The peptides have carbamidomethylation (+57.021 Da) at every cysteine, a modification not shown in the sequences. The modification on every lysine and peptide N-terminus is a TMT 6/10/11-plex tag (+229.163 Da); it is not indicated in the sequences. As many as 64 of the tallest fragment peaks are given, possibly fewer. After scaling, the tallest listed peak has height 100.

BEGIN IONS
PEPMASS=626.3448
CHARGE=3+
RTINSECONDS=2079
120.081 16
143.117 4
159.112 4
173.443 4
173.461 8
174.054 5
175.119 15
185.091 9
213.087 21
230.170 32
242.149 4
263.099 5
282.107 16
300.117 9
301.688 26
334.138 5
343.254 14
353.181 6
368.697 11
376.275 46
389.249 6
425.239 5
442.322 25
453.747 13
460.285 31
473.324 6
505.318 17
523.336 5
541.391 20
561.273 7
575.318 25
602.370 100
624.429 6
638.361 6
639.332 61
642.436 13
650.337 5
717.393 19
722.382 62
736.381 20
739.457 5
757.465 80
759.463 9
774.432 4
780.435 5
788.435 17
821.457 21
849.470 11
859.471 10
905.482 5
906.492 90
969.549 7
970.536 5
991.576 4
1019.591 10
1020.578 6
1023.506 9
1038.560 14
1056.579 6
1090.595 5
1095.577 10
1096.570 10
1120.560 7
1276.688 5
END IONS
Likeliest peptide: IVVTDPDSVFDALTR
Assignment confidence: confident, 99%
Mods: only the fixed ones
Calculated monoisotopic mass: 1876.0145 Da
Precursor error: -1.0 ppm
Share of listed intensity explained: 42%
Cleavages seen: 13 of 14
Neutral mass: 1876.013 Da
Order taken from the database: L13-T14
Ion assignments: 120.08 = immonium F, 175.12 = y1, 230.17 = tag ion, 282.11 = PDS-H2O internal, 300.12 = PDS internal, 334.14 = FDA internal, 343.25 = b1, 353.18 = y6-NH3²⁺, 389.25 = y3, 442.32 = b2, 460.29 = y4, 541.39 = b3, 575.32 = y5, 624.43 = b4-H2O, 642.44 = b4, 722.38 = y6, 739.46 = b5-H2O, 757.47 = b5, 821.46 = y7, 969.55 = b7, 1023.51 = y9, 1038.56 = b8-H2O, 1056.58 = b8, 1120.56 = y10

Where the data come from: Sample: Arabidopsis thaliana. Conditions of this sample: material: seedling. The digest was prepared with trypsin. The spectra come from Q Exactive, and fragmentation was by HCD.